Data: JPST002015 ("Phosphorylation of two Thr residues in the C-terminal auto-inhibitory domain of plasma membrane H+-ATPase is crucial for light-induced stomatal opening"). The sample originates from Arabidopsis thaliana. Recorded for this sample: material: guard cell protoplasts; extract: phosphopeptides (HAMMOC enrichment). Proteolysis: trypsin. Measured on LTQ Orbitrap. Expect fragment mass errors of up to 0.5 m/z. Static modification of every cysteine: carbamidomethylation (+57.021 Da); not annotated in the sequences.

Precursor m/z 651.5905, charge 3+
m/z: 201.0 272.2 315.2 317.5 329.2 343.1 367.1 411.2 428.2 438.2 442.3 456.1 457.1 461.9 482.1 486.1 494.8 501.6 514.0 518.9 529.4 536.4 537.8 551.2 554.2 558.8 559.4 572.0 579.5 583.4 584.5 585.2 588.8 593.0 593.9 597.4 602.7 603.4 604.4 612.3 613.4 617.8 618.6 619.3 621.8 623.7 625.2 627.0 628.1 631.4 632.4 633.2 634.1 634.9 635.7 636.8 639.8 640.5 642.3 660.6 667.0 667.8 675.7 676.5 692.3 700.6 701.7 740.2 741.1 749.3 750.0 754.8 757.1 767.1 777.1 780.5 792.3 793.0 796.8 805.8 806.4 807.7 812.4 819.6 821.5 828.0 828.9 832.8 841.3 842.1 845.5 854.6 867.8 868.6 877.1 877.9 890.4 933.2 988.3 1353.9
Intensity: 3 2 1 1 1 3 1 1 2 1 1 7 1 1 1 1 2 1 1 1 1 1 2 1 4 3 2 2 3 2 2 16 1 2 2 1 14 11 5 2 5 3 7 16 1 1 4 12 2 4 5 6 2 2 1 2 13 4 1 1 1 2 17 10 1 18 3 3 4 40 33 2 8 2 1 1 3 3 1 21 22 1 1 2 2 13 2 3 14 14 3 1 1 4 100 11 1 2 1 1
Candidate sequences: {"AEAALFSFNS[Phospho]SDHS[Phospho]PGR": 0.60, "AEAALFSFNSS[Phospho]DHS[Phospho]PGR": 0.30}
The peaks do not settle the modification site.
Observed mass: 1951.750 Da
Fragment ions for the leading candidate:
- y(5)+, 633.2
- y(9)++, 558.8
- y(10)++, 632.4
- y(11)++, 675.7
- y(12)++, 749.3
- y(13)++, 805.8
- y(14)++, 841.3
- y(15)++, 877.1
- b(2)+, 201.0
- b(3)+, 272.2
- b(4)+, 343.1
- b(5)+, 456.1
- y(11)-H3PO4++, 627.0
- y(12)-H3PO4++, 700.6
- y(12)-H2O++, 740.2
- y(13)-H3PO4++, 757.1
- y(14)-H3PO4++, 792.3
- y(15)-H3PO4++, 828.0
- b(11)-H3PO4++, 554.2
- b(6)-H2O+ or y(15)+++, 585.2
- b(6)+ or b(11)++, 603.4
- p-H3PO4+++, 619.3
- b(5)+ M+1, 457.1
- y(5)+ M+1, 634.1